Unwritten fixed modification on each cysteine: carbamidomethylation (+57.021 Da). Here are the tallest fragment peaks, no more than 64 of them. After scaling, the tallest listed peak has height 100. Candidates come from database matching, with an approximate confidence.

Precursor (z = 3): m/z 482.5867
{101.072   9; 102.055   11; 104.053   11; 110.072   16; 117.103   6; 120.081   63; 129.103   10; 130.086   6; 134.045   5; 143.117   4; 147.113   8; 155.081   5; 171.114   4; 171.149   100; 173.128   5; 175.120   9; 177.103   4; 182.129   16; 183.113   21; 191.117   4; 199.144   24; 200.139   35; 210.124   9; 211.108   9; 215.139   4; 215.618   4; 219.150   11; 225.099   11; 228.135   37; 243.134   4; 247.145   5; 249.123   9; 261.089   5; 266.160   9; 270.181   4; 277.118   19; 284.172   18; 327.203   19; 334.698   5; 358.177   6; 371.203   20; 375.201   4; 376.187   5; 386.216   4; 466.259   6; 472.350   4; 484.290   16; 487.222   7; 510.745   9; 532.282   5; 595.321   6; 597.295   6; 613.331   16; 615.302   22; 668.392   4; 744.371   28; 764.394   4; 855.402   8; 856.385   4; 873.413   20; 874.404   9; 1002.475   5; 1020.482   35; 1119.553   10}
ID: VVQVFEMELSHK
Probability: 0.99
Also possible: none close
PTMs: none | Molecular formula: C65H104N16O19S | Explained intensity: 81% | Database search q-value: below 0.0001 | Protein match: SnoaL-like polyketide cyclase (FRAAL4775, Q0RGH1) | Position in protein: 38-49 | Residues the ladder does not order: none
Fragment assignments: {"y1": 147.113, "y2": 284.172, "y3": 371.203, "y4": 484.290, "y5": 613.331, "y6": 744.371, "y7": 873.413, "y8": 1020.482, "y8^2+": 510.745, "y9": 1119.553, "b2": 199.144, "b3": 327.203, "y1-18": 129.103, "y1-17": 130.086, "y2-18": 266.160, "y3-18^2+": 177.103, "y5-18": 595.321, "y7-18": 855.402, "y7-17": 856.385, "y8-18": 1002.475, "y10-18^2+": 615.302, "a2": 171.149, "VQ-28 internal": 200.139, "EL-28 internal": 215.139, "VF-28 internal": 219.150, "SH internal": 225.099, "VQ internal": 228.135, "EL internal": 243.134, "VF internal": 247.145, "FE-28 internal": 249.123, "EM internal": 261.089, "FE internal": 277.118, "VFE-18 internal": 358.177, "QVF internal": 375.201, "VFE internal": 376.187, "immonium Q": 101.072, "immonium E": 102.055, "immonium M": 104.053, "immonium H": 110.072, "immonium F": 120.081}

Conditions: The specimen is from Frankia alni ACN14a. The sample: strain: ACN14a. Digestion protease: trypsin. Instrument = Q Exactive.